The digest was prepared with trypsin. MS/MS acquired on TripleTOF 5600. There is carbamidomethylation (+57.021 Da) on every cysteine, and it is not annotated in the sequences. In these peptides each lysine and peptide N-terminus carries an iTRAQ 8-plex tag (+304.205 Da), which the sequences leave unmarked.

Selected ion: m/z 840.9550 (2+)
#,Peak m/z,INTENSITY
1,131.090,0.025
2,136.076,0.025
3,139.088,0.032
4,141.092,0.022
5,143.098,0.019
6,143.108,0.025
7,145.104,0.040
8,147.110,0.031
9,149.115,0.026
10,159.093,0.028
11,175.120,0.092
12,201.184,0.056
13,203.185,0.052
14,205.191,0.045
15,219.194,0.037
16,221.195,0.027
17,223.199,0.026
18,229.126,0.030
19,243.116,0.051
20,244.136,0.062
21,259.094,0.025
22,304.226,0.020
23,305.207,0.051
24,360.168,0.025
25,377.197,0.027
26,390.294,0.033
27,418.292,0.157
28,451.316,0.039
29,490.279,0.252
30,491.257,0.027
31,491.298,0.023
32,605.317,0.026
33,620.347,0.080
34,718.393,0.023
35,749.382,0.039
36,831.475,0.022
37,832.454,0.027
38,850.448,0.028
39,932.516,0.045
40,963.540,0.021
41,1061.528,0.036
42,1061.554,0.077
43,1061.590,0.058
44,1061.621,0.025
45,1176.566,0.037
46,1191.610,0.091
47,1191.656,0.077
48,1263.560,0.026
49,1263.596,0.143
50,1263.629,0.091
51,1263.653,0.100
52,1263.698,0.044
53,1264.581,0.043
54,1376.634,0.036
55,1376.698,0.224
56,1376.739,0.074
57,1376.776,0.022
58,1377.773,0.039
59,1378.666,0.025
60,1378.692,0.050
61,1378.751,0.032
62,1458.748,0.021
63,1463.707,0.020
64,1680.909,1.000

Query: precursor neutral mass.
1679.895 Da = 2 × (m/z − 1.00728).

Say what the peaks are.
175.120 y1 +R, 377.197 y3 +MA, 490.279 y4 +I, 605.317 y5 +D, 718.393 y6 +L, 831.475 y7 +L, 932.516 y8 +T, 1061.554 y9 +E, 1263.629 y11 +SD, 418.292 b1 +L, 620.347 b3 +SD, 850.448 b5 +ET, 963.540 b6 +L, 1191.656 b8 +LD, 229.126 y2-NH3, 360.168 y3-NH3, 390.294 a1, 832.454 p-NH3²⁺, 1680.909 p

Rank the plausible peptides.
LSDETLLDIMAR
Confidence: confident, 99%

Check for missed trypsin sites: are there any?
Zero.

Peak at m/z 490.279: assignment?
The ion y4 accounts for m/z 490.279: the last 4 residues (IMAR), charge 1+.

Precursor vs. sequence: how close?
A theoretical m/z of 840.9608 puts the error at -6.9 ppm.